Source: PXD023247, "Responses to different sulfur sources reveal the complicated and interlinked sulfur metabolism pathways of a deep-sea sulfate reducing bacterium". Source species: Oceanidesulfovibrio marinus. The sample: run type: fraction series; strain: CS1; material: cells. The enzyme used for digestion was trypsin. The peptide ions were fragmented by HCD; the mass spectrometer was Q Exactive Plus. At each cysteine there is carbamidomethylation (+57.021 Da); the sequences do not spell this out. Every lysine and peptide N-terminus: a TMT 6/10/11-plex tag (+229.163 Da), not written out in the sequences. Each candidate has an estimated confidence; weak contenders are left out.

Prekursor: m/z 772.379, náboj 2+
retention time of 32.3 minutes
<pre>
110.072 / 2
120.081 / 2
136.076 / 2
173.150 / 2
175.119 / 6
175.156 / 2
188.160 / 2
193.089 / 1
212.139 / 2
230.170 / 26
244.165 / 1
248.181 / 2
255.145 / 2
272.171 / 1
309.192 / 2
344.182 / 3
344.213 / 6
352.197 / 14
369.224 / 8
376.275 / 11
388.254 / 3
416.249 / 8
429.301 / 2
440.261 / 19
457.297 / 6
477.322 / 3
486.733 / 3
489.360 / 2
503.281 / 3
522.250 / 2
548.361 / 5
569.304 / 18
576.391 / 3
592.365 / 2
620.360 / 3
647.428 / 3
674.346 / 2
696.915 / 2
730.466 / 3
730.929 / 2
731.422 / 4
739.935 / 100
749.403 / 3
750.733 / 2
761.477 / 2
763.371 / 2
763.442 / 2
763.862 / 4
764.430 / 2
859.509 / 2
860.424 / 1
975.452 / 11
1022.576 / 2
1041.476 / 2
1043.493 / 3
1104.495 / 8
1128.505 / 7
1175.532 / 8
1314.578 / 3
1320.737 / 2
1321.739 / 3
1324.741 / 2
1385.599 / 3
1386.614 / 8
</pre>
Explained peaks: 175.119 [y1]; 272.171 [y2]; 369.224 [y3]; 440.261 [y4]; 569.304 [y5]; 1041.476 [y9]; 1128.505 [y10]; 416.249 [b1]; 503.281 [b2]; 674.346 [b4]; 860.424 [b5]; 975.452 [b6]; 1104.495 [b7]; 1175.532 [b8]; 255.145 [y2-NH3]; 352.197 [y3-NH3]; 388.254 [a1]; 763.371 [precursor-H2O^2]; 763.862 [precursor-NH3^2]; 230.170 [cleaved tag]
Peptide matches: {"WSGNWDEAPPR": "very strong"}
Modified residues: only the fixed ones
Molecular formula: C67[13C]4H99N18[15N]O20
Calculated mass: 1542.7418 Da
Matched intensity: 41%
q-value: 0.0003
Organism: Oceanidesulfovibrio marinus
Measured neutral mass: 1542.743 Da
Cleavage: one end was not made by the enzyme
Residues the ladder does not order: G3-N4